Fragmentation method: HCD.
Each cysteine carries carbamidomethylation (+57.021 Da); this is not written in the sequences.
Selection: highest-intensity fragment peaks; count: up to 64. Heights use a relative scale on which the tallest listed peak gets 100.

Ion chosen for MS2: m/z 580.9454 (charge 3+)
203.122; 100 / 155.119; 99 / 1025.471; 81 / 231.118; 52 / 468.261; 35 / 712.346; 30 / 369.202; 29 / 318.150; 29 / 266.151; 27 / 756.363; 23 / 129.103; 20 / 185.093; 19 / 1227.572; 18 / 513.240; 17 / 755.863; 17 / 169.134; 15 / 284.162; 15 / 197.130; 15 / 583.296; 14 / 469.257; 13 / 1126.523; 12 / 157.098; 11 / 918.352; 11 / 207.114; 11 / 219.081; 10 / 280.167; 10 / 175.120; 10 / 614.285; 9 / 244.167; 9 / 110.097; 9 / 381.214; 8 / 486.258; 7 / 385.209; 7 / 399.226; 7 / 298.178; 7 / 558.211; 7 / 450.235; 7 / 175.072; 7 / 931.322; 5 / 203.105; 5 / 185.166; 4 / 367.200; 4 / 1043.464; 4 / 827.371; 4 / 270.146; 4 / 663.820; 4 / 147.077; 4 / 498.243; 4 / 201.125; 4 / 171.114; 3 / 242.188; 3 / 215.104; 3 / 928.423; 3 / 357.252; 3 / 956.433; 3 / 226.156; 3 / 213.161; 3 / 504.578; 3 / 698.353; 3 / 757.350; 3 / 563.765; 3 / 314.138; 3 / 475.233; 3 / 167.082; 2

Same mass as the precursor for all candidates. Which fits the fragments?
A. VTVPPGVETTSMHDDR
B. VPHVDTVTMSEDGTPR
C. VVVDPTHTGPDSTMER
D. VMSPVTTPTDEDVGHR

Candidate D. Compare the matched b and y ions: 2 for A, 2 for B, 1 for C and 17 for D.

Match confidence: highly likely
Fragment ions: 129.103 -> internal VG-CO | 157.098 -> internal VG | 167.082 -> internal SP-H2O | 169.134 -> internal PV-CO | 175.120 -> y1 | 185.093 -> internal SP | 197.130 -> internal PV | 201.125 -> internal VT | 203.105 -> internal TT | 203.122 -> a2 | 215.104 -> internal DV | 219.081 -> internal MS | 231.118 -> b2 | 266.151 -> internal SPV-H2O | 280.167 -> internal PVT-H2O | 284.162 -> internal SPV | 298.178 -> internal PVT | 314.138 -> internal PTD | 318.150 -> b3 | 369.202 -> y3 | 385.209 -> internal SPVT | 399.226 -> internal PVTT | 468.261 -> y4 | 475.233 -> y13^3 | 513.240 -> y9^2 | 558.211 -> internal PTDED | 563.765 -> y10^2 | 583.296 -> y5 | 614.285 -> y11^2 | 663.820 -> y12^2 | 698.353 -> b7-H2O | 712.346 -> y6 | 755.863 -> y14^2 | 756.363 -> y14^2 13C | 827.371 -> y7 | 928.423 -> y8 | 1025.471 -> y9 | 1126.523 -> y10 | 1227.572 -> y11